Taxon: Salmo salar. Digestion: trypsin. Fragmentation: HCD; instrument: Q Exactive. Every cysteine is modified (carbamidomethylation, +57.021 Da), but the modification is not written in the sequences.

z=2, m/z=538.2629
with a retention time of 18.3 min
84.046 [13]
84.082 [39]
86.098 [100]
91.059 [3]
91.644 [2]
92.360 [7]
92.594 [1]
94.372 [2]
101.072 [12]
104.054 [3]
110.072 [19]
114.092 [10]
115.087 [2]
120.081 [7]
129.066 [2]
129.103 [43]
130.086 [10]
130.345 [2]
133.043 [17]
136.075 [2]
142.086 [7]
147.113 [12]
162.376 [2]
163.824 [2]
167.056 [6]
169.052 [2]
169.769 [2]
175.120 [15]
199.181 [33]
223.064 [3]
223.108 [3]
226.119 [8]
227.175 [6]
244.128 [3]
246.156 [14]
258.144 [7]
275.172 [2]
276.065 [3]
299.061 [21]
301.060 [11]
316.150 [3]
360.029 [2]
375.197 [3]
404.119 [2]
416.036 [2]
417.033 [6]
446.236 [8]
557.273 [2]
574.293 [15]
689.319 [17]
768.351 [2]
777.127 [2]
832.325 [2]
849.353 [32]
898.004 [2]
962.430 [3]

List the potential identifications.
LLCDQAEAR
Chance of being right: 99%

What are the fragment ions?
86.098 = L/I immonium, 199.181 = a2, 849.353 = y7, 133.043 = C(cam) immonium, 689.319 = y6, 574.293 = y5, 175.120 = y1, 246.156 = y2, 84.046 = E-18 immonium, 101.072 = Q immonium, 446.236 = y4, 227.175 = b2, 962.430 = y8, 276.065 = internal-CD, 375.197 = y3, 404.119 = internal-CDQ, 557.273 = y5-17, 832.325 = y7-17

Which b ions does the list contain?
b2.